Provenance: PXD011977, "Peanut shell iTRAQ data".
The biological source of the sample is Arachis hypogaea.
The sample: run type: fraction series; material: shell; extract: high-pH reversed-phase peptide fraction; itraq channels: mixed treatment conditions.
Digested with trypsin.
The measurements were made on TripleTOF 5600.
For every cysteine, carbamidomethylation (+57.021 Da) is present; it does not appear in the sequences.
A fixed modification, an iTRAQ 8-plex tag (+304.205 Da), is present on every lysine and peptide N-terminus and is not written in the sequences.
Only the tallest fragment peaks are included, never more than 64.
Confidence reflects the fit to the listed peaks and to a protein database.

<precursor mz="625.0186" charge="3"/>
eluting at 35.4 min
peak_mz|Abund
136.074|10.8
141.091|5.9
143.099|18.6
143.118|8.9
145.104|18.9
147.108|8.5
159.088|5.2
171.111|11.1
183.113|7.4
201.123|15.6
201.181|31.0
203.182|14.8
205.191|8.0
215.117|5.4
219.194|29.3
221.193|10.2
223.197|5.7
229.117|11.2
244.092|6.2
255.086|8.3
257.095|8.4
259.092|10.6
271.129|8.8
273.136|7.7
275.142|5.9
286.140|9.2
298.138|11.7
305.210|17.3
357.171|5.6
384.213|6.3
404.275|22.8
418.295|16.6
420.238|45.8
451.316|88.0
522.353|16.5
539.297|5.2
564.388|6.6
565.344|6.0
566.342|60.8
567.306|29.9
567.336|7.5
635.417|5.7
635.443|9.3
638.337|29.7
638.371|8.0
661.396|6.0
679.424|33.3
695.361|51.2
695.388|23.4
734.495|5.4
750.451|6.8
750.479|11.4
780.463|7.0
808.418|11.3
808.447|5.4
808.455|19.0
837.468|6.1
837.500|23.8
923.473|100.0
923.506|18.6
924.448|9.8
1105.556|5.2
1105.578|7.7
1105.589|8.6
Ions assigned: 143.12 -> internal GL-CO; 171.11 -> internal GL; 183.11 -> internal IS-H2O; 201.12 -> internal IS; 229.12 -> internal LD; 286.14 -> internal GLD; 305.21 -> whole tag; 420.24 -> b1; 451.32 -> y1; 566.34 -> y2; 567.31 -> b2; 638.34 -> b3; 679.42 -> y3; 695.36 -> b4; 808.45 -> b5; 837.50 -> y5; 923.47 -> b6; 1105.58 -> b8-H2O
Plausible peptides: {"DFAGLDISALDK": "very strong, 99%"}
Modified residues: only the fixed ones | Elemental formula: C70[13C]14H137N19[15N]2O26 | Calculated mass: 1872.0454 Da | Error: -6.1 ppm | Explained intensity: 53% | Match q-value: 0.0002 | Precursor neutral mass: 1872.034 Da | Residues whose order the peaks leave open: S8-A9